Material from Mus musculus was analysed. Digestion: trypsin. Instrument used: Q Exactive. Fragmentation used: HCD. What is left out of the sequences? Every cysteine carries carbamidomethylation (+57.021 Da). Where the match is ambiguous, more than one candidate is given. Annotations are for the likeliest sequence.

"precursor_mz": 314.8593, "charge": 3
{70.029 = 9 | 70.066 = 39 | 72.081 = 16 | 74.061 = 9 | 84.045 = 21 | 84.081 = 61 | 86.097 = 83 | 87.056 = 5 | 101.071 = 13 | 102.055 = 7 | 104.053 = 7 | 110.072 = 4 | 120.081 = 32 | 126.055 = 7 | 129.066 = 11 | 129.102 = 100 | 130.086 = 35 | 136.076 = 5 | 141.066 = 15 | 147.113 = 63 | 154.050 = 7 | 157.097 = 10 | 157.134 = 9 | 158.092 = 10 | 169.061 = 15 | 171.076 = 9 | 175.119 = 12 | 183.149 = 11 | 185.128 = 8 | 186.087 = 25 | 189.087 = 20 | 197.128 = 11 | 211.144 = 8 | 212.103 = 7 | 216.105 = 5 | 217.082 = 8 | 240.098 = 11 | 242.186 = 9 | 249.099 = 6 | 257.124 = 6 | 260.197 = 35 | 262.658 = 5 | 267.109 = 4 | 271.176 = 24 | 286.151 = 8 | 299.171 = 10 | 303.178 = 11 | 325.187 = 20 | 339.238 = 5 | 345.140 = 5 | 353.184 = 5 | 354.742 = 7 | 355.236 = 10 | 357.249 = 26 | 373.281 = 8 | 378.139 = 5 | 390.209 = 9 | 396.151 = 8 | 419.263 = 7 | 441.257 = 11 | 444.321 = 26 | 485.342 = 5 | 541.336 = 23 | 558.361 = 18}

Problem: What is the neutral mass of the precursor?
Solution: The calculation (m/z − 1.00728) × 3 returns 941.556 Da.

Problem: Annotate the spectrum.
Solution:
y1 147.113
y1(2+) 74.061
y2 260.197
y3 357.249
y4 485.342
b2 217.082
b3 345.140
y1-18 129.102
y1-17 130.086
y2-18 242.186
y3-18 339.238
y6-17(2+) 355.236
y7-18(2+) 419.263
a2 189.087
imm(P) 70.066
imm(E-18) 84.045
imm(K-17) 84.081
imm(L/I) 86.097
imm(Q) 101.071
imm(E) 102.055

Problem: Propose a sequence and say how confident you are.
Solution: SEQLKPLK (prob. 99%)

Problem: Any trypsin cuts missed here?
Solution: Count: 0.

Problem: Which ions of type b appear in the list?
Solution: b2 and b3.

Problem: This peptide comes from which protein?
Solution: Ephrin type-A receptor 2 (Epha2, Q03145), residues 580 to 587.

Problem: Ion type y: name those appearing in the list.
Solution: y1, y2, y3 and y4.